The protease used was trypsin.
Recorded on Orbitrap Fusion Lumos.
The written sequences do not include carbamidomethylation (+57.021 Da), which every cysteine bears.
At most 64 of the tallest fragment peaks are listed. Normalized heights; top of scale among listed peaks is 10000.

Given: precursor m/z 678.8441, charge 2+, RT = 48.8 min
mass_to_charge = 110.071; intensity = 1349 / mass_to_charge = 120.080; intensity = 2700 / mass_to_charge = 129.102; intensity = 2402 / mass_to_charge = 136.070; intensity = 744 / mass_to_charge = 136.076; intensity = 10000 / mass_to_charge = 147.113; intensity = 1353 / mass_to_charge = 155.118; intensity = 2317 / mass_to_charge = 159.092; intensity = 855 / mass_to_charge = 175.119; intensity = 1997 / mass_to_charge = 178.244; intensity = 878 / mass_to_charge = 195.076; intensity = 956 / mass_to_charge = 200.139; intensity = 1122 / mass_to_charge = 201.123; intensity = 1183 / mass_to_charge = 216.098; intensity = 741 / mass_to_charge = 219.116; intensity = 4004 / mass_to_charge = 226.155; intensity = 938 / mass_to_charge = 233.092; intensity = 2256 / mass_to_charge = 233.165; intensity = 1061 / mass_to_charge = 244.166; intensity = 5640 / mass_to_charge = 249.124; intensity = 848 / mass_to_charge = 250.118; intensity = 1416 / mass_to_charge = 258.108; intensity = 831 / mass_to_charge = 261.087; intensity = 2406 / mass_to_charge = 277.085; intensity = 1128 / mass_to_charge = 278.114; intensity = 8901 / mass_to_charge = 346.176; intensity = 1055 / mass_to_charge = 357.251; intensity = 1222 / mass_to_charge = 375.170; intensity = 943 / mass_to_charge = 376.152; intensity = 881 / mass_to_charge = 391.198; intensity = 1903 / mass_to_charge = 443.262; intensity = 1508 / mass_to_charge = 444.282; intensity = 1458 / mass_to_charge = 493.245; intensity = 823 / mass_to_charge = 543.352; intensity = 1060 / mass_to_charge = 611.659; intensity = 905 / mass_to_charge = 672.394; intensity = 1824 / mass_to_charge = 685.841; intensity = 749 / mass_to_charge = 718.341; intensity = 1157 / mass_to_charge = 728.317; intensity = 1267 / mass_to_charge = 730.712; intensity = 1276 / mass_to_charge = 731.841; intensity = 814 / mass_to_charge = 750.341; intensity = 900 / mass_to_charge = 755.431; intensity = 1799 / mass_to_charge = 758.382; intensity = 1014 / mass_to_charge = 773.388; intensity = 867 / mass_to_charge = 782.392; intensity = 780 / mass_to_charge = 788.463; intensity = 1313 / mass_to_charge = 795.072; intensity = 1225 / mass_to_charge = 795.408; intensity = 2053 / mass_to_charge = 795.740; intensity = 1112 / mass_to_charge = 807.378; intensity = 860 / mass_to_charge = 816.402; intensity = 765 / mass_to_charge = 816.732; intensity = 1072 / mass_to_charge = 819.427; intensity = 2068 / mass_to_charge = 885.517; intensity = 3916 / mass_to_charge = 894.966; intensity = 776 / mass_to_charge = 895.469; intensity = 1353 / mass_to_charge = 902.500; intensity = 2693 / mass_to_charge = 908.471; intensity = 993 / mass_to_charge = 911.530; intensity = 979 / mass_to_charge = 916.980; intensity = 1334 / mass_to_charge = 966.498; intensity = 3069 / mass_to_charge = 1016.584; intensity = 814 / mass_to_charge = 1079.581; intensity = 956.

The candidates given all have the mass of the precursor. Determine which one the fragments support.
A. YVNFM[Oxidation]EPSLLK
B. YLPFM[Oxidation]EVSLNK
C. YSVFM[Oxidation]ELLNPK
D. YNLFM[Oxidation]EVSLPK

Option D: YNLFM[Oxidation]EVSLPK. Series b and y, matched ions: 1 for A, 1 for B, 2 for C and 11 for D.

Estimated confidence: secure
Fragment matches: 120.080 -> immonium F; 129.102 -> y1-H2O; 136.076 -> immonium Y; 147.113 -> y1; 201.123 -> int. SL; 226.155 -> y2-H2O; 244.166 -> y2; 250.118 -> a2; 261.087 -> b2-NH3; 277.085 -> int. M[Oxidation]E; 278.114 -> b2; 357.251 -> y3; 376.152 -> int. M[Oxidation]EV; 391.198 -> b3; 444.282 -> y4; 543.352 -> y5; 672.394 -> y6; 755.431 -> y7-CH4SO; 819.427 -> y7; 902.500 -> y8-CH4SO; 966.498 -> y8; 1079.581 -> y9